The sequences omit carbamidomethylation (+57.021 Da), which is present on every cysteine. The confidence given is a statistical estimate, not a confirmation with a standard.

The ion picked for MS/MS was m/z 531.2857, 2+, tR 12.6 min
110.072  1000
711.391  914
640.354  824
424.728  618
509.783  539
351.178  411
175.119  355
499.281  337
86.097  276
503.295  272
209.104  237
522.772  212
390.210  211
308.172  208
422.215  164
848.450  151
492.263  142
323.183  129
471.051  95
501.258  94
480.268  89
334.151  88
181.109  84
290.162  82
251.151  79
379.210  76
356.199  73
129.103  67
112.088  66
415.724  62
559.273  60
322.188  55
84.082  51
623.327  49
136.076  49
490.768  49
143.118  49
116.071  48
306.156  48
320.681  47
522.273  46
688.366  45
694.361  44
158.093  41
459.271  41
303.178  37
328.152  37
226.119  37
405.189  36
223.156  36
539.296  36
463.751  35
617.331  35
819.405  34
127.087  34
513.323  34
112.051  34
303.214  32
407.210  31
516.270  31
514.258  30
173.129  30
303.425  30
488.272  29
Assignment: (carb)-GLHAHLSQR (very likely, 85%)
Modifications: carbamylation on the N-terminus; Chemical formula: C44H72N18O13; Theoretical neutral mass: 1060.5526 Da; Intensity explained: 70%; Backbone bonds with an ion: 7 of 8; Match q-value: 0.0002; Protein match: 3-dehydroquinate dehydratase (aroQ, A0A0S4KWZ7); Precursor neutral mass: 1060.557 Da; Order taken from the database: G1-L2
Explained peaks:
110.072  1000 = imm H
711.391  914 = y6
640.354  824 = y5
424.728  618 = y7^2
509.783  539 = unknown
351.178  411 = b3
175.119  355 = y1
499.281  337 = unknown
86.097  276 = imm L/I
503.295  272 = y4
209.104  237 = HA internal
522.772  212 = parent-NH3^2
390.210  211 = y3
308.172  208 = unknown
422.215  164 = b4
848.450  151 = y7
492.263  142 = unknown
323.183  129 = a3
471.051  95 = unknown
501.258  94 = unknown
480.268  89 = unknown
334.151  88 = unknown
181.109  84 = HA-CO internal
290.162  82 = unknown
251.151  79 = LH internal
379.210  76 = unknown
356.199  73 = y6^2
129.103  67 = unknown
112.088  66 = imm R-NH3
415.724  62 = y7-H2O^2
559.273  60 = b5
322.188  55 = LHA internal
84.082  51 = unknown
623.327  49 = y5-NH3
136.076  49 = unknown
490.768  49 = unknown
143.118  49 = unknown
116.071  48 = unknown
306.156  48 = unknown
320.681  47 = y5^2
522.273  46 = unknown
688.366  45 = unknown
694.361  44 = y6-NH3
158.093  41 = y1-NH3
459.271  41 = unknown
303.178  37 = y2
328.152  37 = unknown
226.119  37 = unknown
405.189  36 = unknown
223.156  36 = LH-CO internal
539.296  36 = unknown
463.751  35 = unknown
617.331  35 = unknown
819.405  34 = unknown
127.087  34 = unknown
513.323  34 = unknown
112.051  34 = unknown
303.214  32 = unknown
407.210  31 = unknown
516.270  31 = unknown
514.258  30 = unknown
173.129  30 = unknown
303.425  30 = unknown
488.272  29 = unknown

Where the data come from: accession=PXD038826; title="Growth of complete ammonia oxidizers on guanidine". The sample analysed here came from Candidatus Nitrospira inopinata. The protein sample was treated with trypsin for digestion. Instrument: Q Exactive HF; fragmentation: HCD.